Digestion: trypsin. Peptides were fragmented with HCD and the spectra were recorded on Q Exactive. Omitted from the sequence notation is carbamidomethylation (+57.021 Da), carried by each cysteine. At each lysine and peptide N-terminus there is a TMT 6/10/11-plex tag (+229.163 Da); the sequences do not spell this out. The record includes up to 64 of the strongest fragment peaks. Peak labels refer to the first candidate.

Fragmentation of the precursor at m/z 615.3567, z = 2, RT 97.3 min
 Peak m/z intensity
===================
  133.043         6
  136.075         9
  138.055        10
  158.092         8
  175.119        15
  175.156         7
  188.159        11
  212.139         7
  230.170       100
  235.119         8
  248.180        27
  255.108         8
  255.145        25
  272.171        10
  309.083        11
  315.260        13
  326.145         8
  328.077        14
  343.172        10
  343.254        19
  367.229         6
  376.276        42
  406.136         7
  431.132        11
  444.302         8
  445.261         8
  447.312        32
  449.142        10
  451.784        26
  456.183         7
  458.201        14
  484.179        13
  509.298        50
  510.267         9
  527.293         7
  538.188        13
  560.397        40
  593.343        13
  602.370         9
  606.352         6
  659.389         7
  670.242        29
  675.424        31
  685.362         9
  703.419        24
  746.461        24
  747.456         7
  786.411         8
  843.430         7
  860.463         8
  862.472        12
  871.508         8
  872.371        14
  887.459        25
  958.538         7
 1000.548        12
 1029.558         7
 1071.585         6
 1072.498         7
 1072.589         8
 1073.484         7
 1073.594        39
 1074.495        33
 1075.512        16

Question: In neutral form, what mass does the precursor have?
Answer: First m/z − 1.00728, then × 2: 1228.699 Da.

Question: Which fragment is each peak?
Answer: y1 (175.119) | y2 (272.171) | y5 (527.293) | y7 (685.362) | y8 (786.411) | y9 (887.459) | b1 (343.254) | b2 (444.302) | b4 (602.370) | b5 (703.419) | b7 (871.508) | b8 (958.538) | y1-NH3 (158.092) | y2-NH3 (255.145) | y5-NH3 (510.267) | a1 (315.260) | a5 (675.424) | precursor-H2O++ (606.352) | intact tag (230.170)

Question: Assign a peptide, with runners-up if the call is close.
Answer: LTTGTPASPR
Estimated confidence: firm
Alternative assignments: none

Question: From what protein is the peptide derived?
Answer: GAS2-like protein 1 (GAS2L1, Q99501), residues 387 to 396.